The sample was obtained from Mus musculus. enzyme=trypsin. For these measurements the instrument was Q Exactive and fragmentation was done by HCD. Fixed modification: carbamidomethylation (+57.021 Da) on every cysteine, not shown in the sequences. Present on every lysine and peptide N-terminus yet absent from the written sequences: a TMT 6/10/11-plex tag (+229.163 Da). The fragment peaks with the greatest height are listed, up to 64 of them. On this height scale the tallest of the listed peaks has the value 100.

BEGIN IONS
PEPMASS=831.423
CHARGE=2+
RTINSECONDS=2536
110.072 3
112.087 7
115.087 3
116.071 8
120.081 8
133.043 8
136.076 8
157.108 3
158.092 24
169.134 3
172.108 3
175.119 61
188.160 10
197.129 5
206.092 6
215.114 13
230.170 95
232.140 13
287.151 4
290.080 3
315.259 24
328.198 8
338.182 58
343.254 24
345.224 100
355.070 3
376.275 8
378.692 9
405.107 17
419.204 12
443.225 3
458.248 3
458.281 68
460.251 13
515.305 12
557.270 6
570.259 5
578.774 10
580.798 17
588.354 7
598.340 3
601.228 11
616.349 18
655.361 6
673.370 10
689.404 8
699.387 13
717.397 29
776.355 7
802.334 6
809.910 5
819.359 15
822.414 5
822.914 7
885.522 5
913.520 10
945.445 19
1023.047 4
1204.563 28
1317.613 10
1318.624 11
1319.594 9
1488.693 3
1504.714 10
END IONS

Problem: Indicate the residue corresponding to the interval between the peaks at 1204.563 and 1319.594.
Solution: Gap of 115.031 observed, consistent with residue mass 115.027 for aspartate (D).

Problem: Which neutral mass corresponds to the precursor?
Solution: Evaluating 2 × (m/z − 1.00728) gives 1660.831 Da.

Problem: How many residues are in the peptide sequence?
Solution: Residues: 13.

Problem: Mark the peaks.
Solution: {"112.09": "imm R-NH3", "133.04": "imm C(cam)", "157.11": "y1-H2O", "158.09": "y1-NH3", "169.13": "int. PV-CO", "175.12": "y1", "197.13": "int. PV", "215.11": "y2-NH3", "230.17": "cleaved tag", "232.14": "y2", "290.08": "int. CE", "315.26": "a1", "328.20": "y3-NH3", "343.25": "b1", "345.22": "y3", "405.11": "int. CED", "443.23": "y4-NH3", "458.28": "b2", "460.25": "y4", "515.31": "b3", "588.35": "a4", "598.34": "b4-H2O", "601.23": "int. PVCED", "616.35": "b4", "689.40": "a5", "699.39": "b5-H2O", "717.40": "b5", "822.41": "p-H2O^2", "822.91": "p-NH3^2", "885.52": "a7", "913.52": "b7", "945.45": "y8", "1204.56": "y11", "1317.61": "b10", "1318.62": "b10+i", "1319.59": "y12"}

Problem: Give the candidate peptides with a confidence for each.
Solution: LDGTTPVCEDIGR
Reliability: secure
Other possibilities: none in contention

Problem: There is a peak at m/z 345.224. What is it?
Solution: That peak, m/z 345.224, is y3: the last 3 residues (IGR), charge 1+.

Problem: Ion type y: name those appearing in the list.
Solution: y1, y2, y3, y4, y8, y11 and y12.

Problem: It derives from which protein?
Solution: Cytochrome b-c1 complex subunit 1, mitochondrial (Uqcrc1, Q9CZ13), residues 403 to 415.

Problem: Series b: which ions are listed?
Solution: b1, b2, b3, b4, b5, b7 and b10.